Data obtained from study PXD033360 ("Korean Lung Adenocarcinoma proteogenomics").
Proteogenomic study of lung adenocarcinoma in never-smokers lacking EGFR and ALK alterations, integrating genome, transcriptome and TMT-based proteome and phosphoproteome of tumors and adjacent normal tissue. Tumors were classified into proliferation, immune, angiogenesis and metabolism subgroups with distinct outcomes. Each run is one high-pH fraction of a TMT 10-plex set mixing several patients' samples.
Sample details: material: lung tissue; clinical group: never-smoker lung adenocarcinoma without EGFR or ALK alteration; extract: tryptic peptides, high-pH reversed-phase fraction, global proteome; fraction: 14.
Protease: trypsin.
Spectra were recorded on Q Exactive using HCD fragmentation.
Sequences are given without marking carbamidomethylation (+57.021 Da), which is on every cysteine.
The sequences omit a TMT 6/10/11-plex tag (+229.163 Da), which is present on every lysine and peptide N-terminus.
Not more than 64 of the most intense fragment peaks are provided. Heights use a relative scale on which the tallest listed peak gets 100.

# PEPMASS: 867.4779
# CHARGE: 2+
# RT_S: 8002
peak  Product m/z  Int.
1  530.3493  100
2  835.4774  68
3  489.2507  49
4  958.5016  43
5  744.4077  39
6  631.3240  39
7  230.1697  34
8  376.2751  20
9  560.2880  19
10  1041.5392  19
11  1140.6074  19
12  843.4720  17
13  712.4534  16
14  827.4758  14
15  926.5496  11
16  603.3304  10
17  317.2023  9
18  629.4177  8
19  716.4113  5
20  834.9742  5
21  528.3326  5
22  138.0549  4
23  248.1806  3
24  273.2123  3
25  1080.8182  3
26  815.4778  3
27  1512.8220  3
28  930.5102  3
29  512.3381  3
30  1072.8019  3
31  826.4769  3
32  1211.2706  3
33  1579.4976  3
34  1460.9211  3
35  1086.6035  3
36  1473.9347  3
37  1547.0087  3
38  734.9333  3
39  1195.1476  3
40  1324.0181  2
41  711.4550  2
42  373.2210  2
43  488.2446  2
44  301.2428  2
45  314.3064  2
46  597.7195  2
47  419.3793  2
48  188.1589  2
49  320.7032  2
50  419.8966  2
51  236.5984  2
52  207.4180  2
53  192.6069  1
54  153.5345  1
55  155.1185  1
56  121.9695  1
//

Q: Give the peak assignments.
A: cleaved tag (230.1697), b1 (317.2023), y1 (376.2751), b3 (489.2507), y3-H2O (512.3381), y3 (530.3493), b4 (560.2880), a5 (603.3304), y4 (629.4177), b5 (631.3240), y5-CH4SO (712.4534), a6 (716.4113), b6 (744.4077), a7 (815.4778), y6-CH4SO (827.4758), parent-CH4SO(2+) (835.4774), b7 (843.4720), y7-CH4SO (926.5496), a8 (930.5102), b8 (958.5016), b9-CH4SO (1041.5392), y8-NH3 (1086.6035), b10-CH4SO (1140.6074)

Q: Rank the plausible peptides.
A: SGDAAIVDM[Oxidation]VPGK - near certain

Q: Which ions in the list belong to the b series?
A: b1, b3, b4, b5, b6, b7 and b8.